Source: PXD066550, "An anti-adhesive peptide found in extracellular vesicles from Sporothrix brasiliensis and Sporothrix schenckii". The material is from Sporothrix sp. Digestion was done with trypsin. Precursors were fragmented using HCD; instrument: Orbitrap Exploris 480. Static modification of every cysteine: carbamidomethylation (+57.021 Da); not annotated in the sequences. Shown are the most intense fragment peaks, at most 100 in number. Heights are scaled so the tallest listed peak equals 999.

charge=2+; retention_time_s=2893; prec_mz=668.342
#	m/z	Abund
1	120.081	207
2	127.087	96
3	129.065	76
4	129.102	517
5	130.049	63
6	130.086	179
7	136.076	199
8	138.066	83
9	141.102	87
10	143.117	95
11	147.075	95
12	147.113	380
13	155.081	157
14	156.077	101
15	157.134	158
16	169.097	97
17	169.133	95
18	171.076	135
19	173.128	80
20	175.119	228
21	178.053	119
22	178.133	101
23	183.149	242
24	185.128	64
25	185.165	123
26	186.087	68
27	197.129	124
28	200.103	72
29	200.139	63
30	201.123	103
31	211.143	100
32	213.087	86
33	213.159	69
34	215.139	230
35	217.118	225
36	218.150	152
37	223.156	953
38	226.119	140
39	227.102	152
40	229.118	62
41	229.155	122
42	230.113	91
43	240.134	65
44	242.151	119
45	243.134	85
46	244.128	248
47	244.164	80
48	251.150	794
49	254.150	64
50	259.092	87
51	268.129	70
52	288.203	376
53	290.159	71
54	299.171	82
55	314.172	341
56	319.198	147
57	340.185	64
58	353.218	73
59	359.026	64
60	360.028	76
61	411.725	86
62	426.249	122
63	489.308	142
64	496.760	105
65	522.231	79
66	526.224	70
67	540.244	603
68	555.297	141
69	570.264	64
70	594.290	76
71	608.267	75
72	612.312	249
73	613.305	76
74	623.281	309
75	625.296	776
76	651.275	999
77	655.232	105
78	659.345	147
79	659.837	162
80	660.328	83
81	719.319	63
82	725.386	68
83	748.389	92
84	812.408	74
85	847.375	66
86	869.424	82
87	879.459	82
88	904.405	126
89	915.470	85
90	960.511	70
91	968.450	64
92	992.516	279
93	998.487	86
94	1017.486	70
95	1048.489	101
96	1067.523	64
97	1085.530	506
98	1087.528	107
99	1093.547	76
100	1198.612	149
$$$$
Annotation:
147.113: y1 +K
218.150: y2 +A
319.198: y3 +T
489.308: y5 +GL
998.487: y9
1085.530: y10 +S
1198.612: y11 +L
251.150: b2 +HL
719.319: b6
847.375: b7 +Q
904.405: b8 +G
1017.486: b9 +L
129.102: y1-H2O
130.086: y1-NH3
200.139: y2-H2O
201.123: y2-NH3
1067.523: y10-H2O
570.264: b5-H2O
223.156: a2
659.345: parent-H2O++
659.837: parent-NH3++
299.171: QGL internal
136.076: immonium Y
Peptide: HLSSYMQGLTAK [confident, 99%]
Modifications: none
Formula: C58H94N16O18S
Theoretical neutral mass: 1334.6653 Da
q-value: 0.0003
Precursor neutral mass: 1334.669 Da